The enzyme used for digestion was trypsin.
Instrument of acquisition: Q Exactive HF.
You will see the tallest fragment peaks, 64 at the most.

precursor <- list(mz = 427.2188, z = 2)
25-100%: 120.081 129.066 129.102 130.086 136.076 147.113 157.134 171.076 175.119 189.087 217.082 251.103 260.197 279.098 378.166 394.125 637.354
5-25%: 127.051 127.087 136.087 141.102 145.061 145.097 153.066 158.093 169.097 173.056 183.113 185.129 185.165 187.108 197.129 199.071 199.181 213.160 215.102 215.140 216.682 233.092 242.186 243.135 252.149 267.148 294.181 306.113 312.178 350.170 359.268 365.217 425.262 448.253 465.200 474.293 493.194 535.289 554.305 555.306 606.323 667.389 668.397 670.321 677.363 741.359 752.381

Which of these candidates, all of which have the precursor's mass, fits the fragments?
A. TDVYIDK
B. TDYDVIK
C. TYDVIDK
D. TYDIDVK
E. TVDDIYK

The peptide is TDYDVIK (B).

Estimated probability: 99%
Explained peaks: 147.113 (y1+); 260.197 (y2+); 359.268 (y3+); 474.293 (y4+); 637.354 (y5+); 752.381 (y6+); 217.082 (b2+); 129.102 (y1-H2O+); 130.086 (y1-NH3+); 242.186 (y2-H2O+); 199.071 (b2-H2O+); 189.087 (a2+); 378.166 (int YDV); 394.125 (int DYD); 493.194 (int DYDV); 136.076 (Y immonium)